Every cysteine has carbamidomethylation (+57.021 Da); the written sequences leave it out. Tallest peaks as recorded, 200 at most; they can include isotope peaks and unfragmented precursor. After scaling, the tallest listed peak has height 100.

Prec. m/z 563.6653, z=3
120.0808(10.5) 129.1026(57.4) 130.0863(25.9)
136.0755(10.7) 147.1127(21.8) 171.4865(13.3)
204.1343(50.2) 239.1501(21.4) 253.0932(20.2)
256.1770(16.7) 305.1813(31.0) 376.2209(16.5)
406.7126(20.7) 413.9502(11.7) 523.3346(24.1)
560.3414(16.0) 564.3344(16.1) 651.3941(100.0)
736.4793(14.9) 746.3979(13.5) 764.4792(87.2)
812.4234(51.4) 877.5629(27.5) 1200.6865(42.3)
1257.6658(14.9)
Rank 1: VRPAVQIIHDAIATGK, secure, 99%
Mods: none
Formula: C75H129N23O21
Calculated mass: 1687.9733 Da
Precursor error: +0.4 ppm
Matched intensity: 89%
Cleavages seen: 11 of 15
From protein: Putative cysteine synthase (cysM1, A0A060HR66)
Observed mass: 1687.974 Da
Peak labels: 651.3941 b6, 764.4792 b7, 129.1026 y1-H2O, 812.4234 y8, 204.1343 y2, 1200.6865 b11, 305.1813 y3, 877.5629 b8, 130.0863 y1-NH3, 523.3346 b5, 147.1127 y1, 239.1501 b2-NH3, 406.7126 y8^2+, 253.0932 int HD, 256.1770 b2, 376.2209 y4, 560.3414 y6, 736.4793 a7, 120.0808 b2-NH3^2+

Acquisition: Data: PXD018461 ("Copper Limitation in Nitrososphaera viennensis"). Organism of origin: Nitrososphaera viennensis EN76. Conditions of this sample: strain: EN76; material: cells; treatment: copper limitation (TETA chelator); time: 13 days; extract: TRIzol protein extract. The peptides come from proteins digested with trypsin. The instrument used was Q Exactive Plus. Charge deconvolution was applied to those fragments whose charge was readable.